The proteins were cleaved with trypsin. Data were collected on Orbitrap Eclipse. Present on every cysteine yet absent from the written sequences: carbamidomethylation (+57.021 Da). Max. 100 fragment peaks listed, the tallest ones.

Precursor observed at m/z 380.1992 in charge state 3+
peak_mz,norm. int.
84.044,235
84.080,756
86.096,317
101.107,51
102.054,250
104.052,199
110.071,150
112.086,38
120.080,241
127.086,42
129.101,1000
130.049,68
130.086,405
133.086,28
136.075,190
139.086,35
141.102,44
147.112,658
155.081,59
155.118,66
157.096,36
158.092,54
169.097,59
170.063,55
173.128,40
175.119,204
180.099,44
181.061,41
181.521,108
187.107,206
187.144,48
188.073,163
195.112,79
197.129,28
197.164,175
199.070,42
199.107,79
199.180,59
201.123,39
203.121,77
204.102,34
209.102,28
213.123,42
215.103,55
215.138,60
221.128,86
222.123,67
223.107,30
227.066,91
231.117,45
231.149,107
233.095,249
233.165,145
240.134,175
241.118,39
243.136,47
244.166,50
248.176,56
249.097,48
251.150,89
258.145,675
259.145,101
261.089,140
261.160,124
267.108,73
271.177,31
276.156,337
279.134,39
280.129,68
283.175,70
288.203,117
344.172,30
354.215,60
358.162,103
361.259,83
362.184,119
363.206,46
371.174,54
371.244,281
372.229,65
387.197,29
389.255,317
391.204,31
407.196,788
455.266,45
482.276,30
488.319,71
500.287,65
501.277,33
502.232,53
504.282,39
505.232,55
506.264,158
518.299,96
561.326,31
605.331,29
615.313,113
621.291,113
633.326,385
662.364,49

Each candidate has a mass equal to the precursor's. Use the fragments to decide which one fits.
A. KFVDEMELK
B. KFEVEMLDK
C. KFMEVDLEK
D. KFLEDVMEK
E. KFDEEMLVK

Choose D, KFLEDVMEK.

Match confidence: high
Fragment matches: 84.044 imm. E-H2O; 84.080 imm. K-NH3; 86.096 imm. L/I; 101.107 a1; 102.054 imm. E; 104.052 imm. M; 120.080 imm. F; 129.101 y1-H2O; 130.086 y1-NH3; 147.112 y1; 187.107 int DV-CO; 203.121 int VM-CO; 204.102 y3++; 215.103 int DV; 215.138 int LE-CO; 231.117 int VM; 233.095 int ME-CO; 233.165 int FL-CO; 243.136 int LE; 248.176 a2; 258.145 y2-H2O; 259.145 b2-NH3; 261.089 int ME; 261.160 int FL; 276.156 y2; 358.162 int LED; 361.259 a3; 371.244 b3-H2O; 372.229 b3-NH3; 389.255 b3; 407.196 y3; 500.287 b4-H2O; 505.232 int FLED; 506.264 y4; 518.299 b4; 605.331 a5; 615.313 b5-H2O; 621.291 y5; 633.326 b5